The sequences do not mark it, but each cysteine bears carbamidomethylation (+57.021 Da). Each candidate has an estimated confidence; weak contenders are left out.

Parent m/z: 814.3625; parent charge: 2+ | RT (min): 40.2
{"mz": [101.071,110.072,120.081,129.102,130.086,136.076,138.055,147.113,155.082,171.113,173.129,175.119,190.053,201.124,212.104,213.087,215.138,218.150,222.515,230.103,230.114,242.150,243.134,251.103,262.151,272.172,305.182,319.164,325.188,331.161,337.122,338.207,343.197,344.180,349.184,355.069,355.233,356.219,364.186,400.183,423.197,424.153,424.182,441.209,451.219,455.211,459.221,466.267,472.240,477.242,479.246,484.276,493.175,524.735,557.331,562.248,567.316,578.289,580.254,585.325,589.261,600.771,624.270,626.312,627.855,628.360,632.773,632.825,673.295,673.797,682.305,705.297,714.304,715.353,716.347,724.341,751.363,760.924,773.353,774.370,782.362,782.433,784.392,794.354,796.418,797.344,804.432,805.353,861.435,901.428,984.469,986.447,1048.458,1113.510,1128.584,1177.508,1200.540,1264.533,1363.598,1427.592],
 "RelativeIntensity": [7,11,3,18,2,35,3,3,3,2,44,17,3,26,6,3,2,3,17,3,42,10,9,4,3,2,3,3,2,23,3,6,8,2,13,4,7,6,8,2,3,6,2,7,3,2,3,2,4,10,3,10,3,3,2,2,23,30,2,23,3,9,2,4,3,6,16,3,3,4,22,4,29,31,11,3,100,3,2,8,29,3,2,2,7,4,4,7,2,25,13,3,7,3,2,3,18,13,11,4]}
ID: SIYSEM[+15.9949]WHTQSSR (prob. 99%)
Modifications: oxidation on M6; Calculated mass: 1626.7097 Da; Precursor error: +0.5 ppm; Intensity explained: 49%; From protein: Iron-sulfur clusters transporter ABCB7, mitochondrial (ABCB7, O75027); Residues: 699-711; Taxon: Homo sapiens; Precursor neutral mass: 1626.710 Da; Stretches of unproven order: S1-I2
Interpreted peaks: 101.071 immonium Q | 110.072 immonium H | 136.076 immonium Y | 173.129 a2 | 175.119 y1 | 201.124 b2 | 262.151 y2 | 349.184 y3 | 364.186 b3 | 451.219 b4 | 477.242 y4 | 524.735 y8(2+) | 562.248 b5-18 | 578.289 y5 | 589.261 y9(2+) | 600.771 y10-64(2+) | 632.773 y10(2+) | 682.305 y11-64(2+) | 705.297 y11-18(2+) | 714.304 y11(2+) | 715.353 y6 | 782.362 parent-64(2+) | 805.353 parent-18(2+) | 901.428 y7 | 984.469 y8-64 | 1048.458 y8 | 1113.510 y9-64 | 1177.508 y9 | 1200.540 y10-64 | 1264.533 y10 | 1363.598 y11-64 | 1427.592 y11

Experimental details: Species sampled: Homo sapiens. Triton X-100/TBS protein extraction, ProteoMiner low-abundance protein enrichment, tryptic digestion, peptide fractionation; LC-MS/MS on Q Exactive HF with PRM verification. How were the ions fragmented? By HCD.